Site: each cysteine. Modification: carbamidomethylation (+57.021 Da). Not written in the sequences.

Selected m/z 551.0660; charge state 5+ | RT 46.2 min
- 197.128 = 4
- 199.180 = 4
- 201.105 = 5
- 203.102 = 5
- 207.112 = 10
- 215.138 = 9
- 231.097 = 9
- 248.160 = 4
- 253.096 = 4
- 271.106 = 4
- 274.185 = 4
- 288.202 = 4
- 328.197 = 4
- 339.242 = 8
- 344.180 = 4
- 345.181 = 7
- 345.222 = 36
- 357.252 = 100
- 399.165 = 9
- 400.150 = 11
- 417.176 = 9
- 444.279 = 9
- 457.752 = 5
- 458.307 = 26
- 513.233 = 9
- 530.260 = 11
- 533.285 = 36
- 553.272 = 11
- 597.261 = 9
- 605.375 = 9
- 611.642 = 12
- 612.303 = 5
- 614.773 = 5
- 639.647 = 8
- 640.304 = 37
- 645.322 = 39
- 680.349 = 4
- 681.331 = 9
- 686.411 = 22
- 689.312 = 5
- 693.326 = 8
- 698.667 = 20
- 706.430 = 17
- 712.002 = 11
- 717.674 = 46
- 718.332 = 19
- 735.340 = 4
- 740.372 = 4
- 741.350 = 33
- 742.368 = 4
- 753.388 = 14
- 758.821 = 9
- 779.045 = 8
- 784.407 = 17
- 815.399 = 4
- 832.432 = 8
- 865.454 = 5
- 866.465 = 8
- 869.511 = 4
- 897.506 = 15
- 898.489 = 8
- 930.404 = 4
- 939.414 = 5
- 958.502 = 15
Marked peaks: 274.19 is y2; 345.22 is y3; 458.31 is y4; 605.38 is y5; 706.43 is y6; 958.50 is y8; 611.64 is y15³⁺; 645.32 is y16³⁺; 698.67 is y17³⁺; 717.67 is y18³⁺; 741.35 is y19³⁺; 779.05 is y20³⁺; 417.18 is b3; 530.26 is b4; 328.20 is y3-NH3; 399.17 is b3-H2O; 640.30 is b6-H2O; 203.10 is int(TE-CO); 231.10 is int(TE); 344.18 is int(TEL)
Possible peptides:
#1 WTELAGCTADFRNRDHDTFLAVR: 99%
PTMs: only the fixed ones; Monoisotopic mass: 2750.2983 Da; Error: -1.7 ppm; Matched intensity: 44%; From protein: Vesicular integral-membrane protein VIP36 (LMAN2, Q12907); Protein's organism: Homo sapiens

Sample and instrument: Sample: Homo sapiens. Recorded for this sample: material: urine; method: MStern blot, Q Exactive, 75 min gradient, DDA. For digestion, trypsin was used. For these spectra the fragmentation method was HCD.